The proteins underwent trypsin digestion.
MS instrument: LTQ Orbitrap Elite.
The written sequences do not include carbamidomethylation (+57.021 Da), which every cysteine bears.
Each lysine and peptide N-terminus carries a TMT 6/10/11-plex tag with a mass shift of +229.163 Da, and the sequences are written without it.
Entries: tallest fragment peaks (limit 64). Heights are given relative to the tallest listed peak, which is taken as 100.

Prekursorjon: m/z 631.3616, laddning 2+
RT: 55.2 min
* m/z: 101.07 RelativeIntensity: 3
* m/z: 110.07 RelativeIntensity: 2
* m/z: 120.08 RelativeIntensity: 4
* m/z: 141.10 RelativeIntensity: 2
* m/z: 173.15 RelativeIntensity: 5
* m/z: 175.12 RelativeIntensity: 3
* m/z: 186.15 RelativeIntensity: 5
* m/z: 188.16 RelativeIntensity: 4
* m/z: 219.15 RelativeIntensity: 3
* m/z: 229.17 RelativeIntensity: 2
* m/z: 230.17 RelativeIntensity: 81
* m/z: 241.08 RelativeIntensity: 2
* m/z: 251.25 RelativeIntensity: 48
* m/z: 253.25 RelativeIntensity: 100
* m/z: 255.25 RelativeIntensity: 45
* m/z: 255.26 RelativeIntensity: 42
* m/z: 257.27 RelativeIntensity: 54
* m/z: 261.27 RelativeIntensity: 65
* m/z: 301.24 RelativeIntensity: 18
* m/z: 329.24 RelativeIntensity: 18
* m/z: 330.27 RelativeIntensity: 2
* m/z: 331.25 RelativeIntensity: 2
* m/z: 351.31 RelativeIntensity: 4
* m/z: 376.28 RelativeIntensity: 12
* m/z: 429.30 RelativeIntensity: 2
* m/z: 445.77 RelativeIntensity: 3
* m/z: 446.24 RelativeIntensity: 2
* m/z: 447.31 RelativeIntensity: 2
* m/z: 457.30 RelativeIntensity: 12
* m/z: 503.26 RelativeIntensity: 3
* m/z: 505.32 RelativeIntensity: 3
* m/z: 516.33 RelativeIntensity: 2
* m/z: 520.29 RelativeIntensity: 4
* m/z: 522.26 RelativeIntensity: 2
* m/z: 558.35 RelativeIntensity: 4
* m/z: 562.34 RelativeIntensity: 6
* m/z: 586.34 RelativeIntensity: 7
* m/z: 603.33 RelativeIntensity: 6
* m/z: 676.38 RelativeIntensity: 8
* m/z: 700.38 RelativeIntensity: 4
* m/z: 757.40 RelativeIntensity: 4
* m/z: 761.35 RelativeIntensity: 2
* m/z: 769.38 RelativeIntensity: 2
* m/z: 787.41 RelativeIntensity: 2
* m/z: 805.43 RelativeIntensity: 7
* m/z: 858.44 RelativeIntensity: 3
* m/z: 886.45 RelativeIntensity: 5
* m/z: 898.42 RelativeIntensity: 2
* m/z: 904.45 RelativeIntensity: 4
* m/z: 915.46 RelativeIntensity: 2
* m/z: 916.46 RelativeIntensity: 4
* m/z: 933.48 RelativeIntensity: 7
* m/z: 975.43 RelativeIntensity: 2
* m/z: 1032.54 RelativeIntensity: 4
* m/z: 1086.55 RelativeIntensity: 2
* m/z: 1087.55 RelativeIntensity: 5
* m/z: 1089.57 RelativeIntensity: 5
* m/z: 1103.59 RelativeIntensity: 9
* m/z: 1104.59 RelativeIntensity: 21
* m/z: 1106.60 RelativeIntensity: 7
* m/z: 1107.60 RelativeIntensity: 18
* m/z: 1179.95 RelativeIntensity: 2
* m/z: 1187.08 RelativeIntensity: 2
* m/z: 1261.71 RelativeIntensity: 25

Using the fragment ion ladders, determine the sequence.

The precursor ion at m/z 631.3616 carries charge 2+, so its neutral mass is 1260.709 Da.

y-ion ladder, read starting at the C-terminus, from H2O plus a proton (19.018):
y1 376.28: +357.26 = K(+229.16)
y2 505.32: +129.04 = E
y3 562.34: +57.02 = G
y4 676.38: +114.04 = N
y5 805.43: +129.05 = E
y6 933.48: +128.05 = Q
Remaining mass between the last y ion and MH+: 328.24 = V with the terminal +229.16

b series | from N-terminus | start H+ (1.007):
b1 329.24: +328.23 = V with the terminal +229.16
b2 457.30: +128.06 = Q
b3 586.34: +129.04 = E
b4 700.38: +114.04 = N
b(n) 886.45: +186.07 = a gap (could be W, or A + D, or E + G, in either order)
(MH+ - H2O) less the final b ion: 357.26 = K(+229.16)

The matched peptide reads VQENGEK and has a calculated mass of 1260.708 Da.

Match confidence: 0.99
Fragment matches: 230.17 [tag ion], 1261.71 [precursor], 301.24 [a(1)], 329.24 [b(1)], 376.28 [y(1)], 457.30 [b(2)], 676.38 [y(4)], 933.48 [y(6)], 805.43 [y(5)], 586.34 [b(3)], 562.34 [y(3)], 886.45 [b(6)], 916.46 [y(6)-NH3], 558.35 [a(3)], 700.38 [b(4)], 101.07 [immonium Q], 505.32 [y(2)], 429.30 [a(2)], 915.46 [y(6)-H2O]